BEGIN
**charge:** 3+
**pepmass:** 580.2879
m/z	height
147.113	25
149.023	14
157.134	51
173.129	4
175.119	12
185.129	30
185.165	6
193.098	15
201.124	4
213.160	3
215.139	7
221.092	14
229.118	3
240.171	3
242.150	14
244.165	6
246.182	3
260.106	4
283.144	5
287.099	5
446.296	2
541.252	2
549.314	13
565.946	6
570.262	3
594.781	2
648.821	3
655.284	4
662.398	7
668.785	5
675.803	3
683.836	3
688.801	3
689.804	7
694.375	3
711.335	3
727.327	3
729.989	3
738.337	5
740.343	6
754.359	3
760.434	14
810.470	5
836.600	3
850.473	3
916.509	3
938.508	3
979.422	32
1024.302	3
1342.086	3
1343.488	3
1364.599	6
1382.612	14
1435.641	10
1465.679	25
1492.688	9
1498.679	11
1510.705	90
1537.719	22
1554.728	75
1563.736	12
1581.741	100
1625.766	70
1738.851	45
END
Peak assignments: 147.113 y1 +K | 246.182 y2 +V | 173.129 y3 2+ +V | 446.296 y4 +T | 760.434 y6 +WQ | 541.252 y9 2+ +PAD[Cation:Ca] | 683.836 y12 2+ +ALT | 1554.728 y14 +GM | 1625.766 y15 +A | 185.129 b2 +LA | 242.150 b3 +G | 979.422 b10 | 215.139 y4-NH3 2+ | 157.134 a2 | 1738.851 parent | 201.124 int TV | 260.106 int AGM
Interpretation: LAGMALTPADWQTVVK, carrying a calcium ion in place of two protons (+37.947 Da) at an undetermined site
ID confidence: 90%

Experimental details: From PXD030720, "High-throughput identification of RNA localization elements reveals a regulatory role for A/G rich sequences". Organism(s): Mus musculus. Conditions of this sample: material: RNA pull-down eluate from differentiated neuronal cell lysate; extract: desthiobiotinylated RNA affinity purification. Peptides were produced with trypsin as the protease. Instrument = Q Exactive HF. Multiply charged fragments may be listed at their singly charged m/z, since the data were charge-deconvoluted.